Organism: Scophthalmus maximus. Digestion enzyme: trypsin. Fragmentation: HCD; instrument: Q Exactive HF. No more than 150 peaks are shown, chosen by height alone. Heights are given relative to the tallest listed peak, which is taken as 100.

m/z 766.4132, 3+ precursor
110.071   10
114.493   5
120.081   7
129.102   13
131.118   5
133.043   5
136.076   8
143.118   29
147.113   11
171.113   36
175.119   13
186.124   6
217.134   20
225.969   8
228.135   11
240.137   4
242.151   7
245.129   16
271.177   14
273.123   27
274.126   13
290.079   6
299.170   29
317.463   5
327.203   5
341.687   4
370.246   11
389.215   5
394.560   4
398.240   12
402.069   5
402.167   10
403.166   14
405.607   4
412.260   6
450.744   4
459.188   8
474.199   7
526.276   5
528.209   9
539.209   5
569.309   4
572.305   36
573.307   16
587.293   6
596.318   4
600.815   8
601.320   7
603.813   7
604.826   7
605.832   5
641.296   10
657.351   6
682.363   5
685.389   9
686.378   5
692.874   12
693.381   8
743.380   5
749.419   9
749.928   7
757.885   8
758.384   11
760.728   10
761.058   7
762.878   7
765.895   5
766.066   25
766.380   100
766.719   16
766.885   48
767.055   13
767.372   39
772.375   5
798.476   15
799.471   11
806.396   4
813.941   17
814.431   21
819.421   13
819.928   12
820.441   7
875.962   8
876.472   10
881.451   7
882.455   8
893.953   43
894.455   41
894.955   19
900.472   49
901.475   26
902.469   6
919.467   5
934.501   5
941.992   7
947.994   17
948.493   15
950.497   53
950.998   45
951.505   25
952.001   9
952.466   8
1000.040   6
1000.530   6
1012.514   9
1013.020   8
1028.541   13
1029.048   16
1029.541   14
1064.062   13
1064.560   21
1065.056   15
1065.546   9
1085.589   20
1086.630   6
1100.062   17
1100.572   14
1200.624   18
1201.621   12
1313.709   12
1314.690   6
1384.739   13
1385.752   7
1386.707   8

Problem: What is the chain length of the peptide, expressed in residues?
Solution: The peptide is 21 residues long.

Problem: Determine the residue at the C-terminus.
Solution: That is arginine (R).

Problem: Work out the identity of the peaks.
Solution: 175.119 y1 +R; 900.472 y8; 450.744 y8++; 1085.589 y9 +K[+57.0215]; 1200.624 y10 +D; 600.815 y10++; 1313.709 y11 +L; 657.351 y11++; 1384.739 y12 +A; 692.874 y12++; 749.419 y13++ +L; 813.941 y14++ +E; 893.953 y15++ +C[+57.0215]; 950.497 y16++ +L; 1000.040 y17++ +V; 1028.541 y18++ +G; 1064.062 y19++ +A; 171.113 b2 +VA; 242.151 b3 +A; 299.170 b4 +G; 398.240 b5 +V; 947.994 b18++; 273.123 y2-NH3; 941.992 y16-NH3++; 143.118 a2; 271.177 a4; 370.246 a5; 760.728 parent-NH3+++; 228.135 int(AGV); 290.079 int(C[+57.0215]E); 403.166 int(LC[+57.0215]E); 474.199 int(C[+57.0215]ELA); 133.043 immonium C(cam); 601.320 y10++ 13C; 693.381 y12++ 13C; 761.058 parent-NH3+++ 13C; 894.455 y15++ 13C; 894.955 y15++ 13C2; 901.475 y8 13C; 948.493 b18++ 13C; 950.998 y16++ 13C; 951.505 y16++ 13C2; 952.001 y16++ 13C3; 1029.048 y18++ 13C; 1029.541 y18++ 13C2; 1064.560 y19++ 13C; 1065.056 y19++ 13C2; 1201.621 y10 13C; 1385.752 y12 13C

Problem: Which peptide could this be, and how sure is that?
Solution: VAAGVLC[+57.0215]ELALDK[+57.0215]PSAEIIDR
How sure: 0.85
Also possible: VAAGVLC[+57.0215]ELALD[+57.0215]KPSAEIIDR 0.05

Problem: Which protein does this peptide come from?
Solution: Junction plakoglobin a (jupa, A0A8D3C927), residues 609 to 629 (other genes whose proteins hold it: 1).

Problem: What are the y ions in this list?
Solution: y1, y8, y9, y10, y11, y12, y13, y14, y15, y16, y17, y18 and y19.

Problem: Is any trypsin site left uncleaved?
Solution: Missed cleavages: none.